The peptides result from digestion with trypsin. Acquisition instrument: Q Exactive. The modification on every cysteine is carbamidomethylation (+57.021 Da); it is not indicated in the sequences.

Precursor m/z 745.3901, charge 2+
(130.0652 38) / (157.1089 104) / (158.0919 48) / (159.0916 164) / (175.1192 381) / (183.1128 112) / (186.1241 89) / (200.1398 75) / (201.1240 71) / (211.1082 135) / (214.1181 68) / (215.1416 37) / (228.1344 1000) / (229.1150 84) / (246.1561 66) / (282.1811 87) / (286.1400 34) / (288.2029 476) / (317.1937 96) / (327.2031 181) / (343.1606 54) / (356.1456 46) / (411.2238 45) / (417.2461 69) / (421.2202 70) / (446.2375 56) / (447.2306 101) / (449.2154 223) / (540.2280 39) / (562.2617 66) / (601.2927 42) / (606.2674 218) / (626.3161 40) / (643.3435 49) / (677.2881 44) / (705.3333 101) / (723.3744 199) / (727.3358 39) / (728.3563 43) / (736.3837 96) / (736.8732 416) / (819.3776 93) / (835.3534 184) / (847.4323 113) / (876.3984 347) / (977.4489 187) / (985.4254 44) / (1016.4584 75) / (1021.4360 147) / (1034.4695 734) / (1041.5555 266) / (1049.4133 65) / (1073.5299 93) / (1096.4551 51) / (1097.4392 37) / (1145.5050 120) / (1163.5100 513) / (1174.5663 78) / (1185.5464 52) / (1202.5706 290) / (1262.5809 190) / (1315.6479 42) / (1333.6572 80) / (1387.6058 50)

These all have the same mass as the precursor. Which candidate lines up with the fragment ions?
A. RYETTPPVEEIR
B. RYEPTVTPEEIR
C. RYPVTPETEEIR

Select B (RYEPTVTPEEIR).

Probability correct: 0.90
What each peak is: y1-H2O (157.1089); y1-NH3 (158.0919); y1 (175.1192); y2 (288.2029); PEE internal (356.1456); y3 (417.2461); a3 (421.2202); b3 (449.2154); y5-NH3 (626.3161); y5 (643.3435); precursor-H2O^2 (736.3837); precursor-NH3^2 (736.8732); b7 (847.4323); y9 (1041.5555); b9 (1073.5299); b10-NH3 (1185.5464); b10 (1202.5706); b11 (1315.6479); y11 (1333.6572)
Apparently also in the isolation window: AGLHTSCENGSVWGTDDGSGAR (3+), giving y2 (246.1561); y5 (447.2306); y6 (562.2617); y7 (677.2881); y9 (835.3534); y10 (1021.4360)